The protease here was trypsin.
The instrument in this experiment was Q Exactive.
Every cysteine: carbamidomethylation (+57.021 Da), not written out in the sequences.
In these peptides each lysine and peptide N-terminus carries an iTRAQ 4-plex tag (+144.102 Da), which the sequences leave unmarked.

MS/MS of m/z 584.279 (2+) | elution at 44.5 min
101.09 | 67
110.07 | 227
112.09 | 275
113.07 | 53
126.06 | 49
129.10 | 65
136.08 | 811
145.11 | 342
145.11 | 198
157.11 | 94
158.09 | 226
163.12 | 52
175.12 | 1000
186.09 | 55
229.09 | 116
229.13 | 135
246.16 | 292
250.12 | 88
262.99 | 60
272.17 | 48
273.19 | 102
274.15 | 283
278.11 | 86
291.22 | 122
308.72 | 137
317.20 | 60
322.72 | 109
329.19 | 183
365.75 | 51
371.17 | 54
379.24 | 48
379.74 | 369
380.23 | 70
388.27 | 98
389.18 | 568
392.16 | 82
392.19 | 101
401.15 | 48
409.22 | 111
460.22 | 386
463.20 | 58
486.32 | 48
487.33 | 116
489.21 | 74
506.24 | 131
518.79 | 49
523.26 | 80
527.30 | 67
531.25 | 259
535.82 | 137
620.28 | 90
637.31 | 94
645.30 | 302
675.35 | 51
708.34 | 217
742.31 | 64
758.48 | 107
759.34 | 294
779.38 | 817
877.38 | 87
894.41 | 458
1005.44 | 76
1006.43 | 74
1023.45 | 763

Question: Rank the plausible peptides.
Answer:
1. EDAANNYAR [99%]

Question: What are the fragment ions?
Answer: 175.12: y1, 246.16: y2, 409.22: y3, 523.26: y4, 637.31: y5, 708.34: y6, 779.38: y7, 894.41: y8, 274.15: b1, 389.18: b2, 460.22: b3, 531.25: b4, 645.30: b5, 759.34: b6, 157.11: y1-H2O, 158.09: y1-NH3, 229.13: y2-NH3, 392.19: y3-NH3, 506.24: y4-NH3, 620.28: y5-NH3, 877.38: y8-NH3, 371.17: b2-H2O, 742.31: b6-NH3, 186.09: internal AN, 229.09: internal NN, 250.12: internal NY-CO, 278.11: internal NY, 392.16: internal NNY, 463.20: internal ANNY, 112.09: immonium R-NH3, 136.08: immonium Y, 145.11: tag ion